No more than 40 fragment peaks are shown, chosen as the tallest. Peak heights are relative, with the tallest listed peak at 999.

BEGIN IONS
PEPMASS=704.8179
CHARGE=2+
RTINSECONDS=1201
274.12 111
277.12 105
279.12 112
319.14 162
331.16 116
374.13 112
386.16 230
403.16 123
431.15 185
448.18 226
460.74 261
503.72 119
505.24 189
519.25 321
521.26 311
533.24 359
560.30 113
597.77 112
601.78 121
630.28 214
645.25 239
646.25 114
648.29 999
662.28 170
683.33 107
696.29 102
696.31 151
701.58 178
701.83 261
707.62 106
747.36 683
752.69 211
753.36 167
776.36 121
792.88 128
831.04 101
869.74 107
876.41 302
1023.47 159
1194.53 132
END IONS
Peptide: DVGNFEVESKGNN (near certain, 99%)
Mods: none
Chemical formula: C58H89N17O24
Share of listed intensity explained: 59%
Bonds covered: 6 of 12
Source protein: Seed biotin-containing protein SBP65 (LOC101504303, A0A1S2XET4)
Taxon: Cicer arietinum
Stretches of unproven order: D1-V2, G3-N4, S9-N13
Peak assignments: 648.29 (y6), 747.36 (y7), 533.24 (b5), 519.25 (y5), 876.41 (y8), 645.25 (b6-NH3), 386.16 (b4), 448.18 (int. GNFE), 630.28 (y6-H2O), 505.24 (a5), 662.28 (b6), 319.14 (int. GNF), 1023.47 (y9), 696.31 (p-NH3++), 1194.53 (y11), 503.72 (y9-NH3++), 597.77 (y11++)

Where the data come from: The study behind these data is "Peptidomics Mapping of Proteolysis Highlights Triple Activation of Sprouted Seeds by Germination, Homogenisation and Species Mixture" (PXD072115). The study examines how germination, homogenisation of sprouts and co-incubation of homogenates from different species enhance proteolysis of seed proteins. Peptides released from chickpea, lentil, mung bean and broccoli were profiled in soaked seeds, sprouted seeds, and homogenised sprouts incubated alone or mixed with other species. The instrument was timsTOF Pro.